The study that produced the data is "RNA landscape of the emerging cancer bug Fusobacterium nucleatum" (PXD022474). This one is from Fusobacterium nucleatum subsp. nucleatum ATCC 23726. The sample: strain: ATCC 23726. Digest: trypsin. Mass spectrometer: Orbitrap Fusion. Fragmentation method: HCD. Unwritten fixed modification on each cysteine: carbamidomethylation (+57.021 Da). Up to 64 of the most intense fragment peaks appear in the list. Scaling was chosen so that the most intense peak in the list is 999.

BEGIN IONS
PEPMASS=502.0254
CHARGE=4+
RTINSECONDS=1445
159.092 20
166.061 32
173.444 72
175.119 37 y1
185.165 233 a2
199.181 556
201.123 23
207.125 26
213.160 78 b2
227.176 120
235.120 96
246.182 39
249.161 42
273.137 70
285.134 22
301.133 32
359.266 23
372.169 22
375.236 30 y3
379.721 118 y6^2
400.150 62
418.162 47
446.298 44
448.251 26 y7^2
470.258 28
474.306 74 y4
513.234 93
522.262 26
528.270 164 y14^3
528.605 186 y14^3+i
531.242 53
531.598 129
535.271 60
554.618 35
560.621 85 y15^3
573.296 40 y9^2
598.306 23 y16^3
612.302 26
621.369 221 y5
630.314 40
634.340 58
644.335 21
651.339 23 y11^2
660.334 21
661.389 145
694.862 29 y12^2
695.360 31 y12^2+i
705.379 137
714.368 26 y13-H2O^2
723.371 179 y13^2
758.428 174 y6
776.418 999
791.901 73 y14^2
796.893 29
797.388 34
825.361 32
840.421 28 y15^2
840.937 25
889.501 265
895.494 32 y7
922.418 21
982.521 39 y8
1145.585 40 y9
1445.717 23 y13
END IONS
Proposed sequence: LVIPHGSGVYSHHFVVTR
Confidence in the match: 99%
Molecular formula: C93H141N27O23; Backbone bonds with an ion: 14 of 17; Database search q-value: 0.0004; Taxon: Fusobacterium nucleatum; Measured neutral mass: 2004.072 Da
Likely interfering peptide: IIDSQSLVK [z=2] - b2 227.176, y2 246.182, y3 359.266, y4 446.298, y6 661.389, y7 776.418, y8 889.501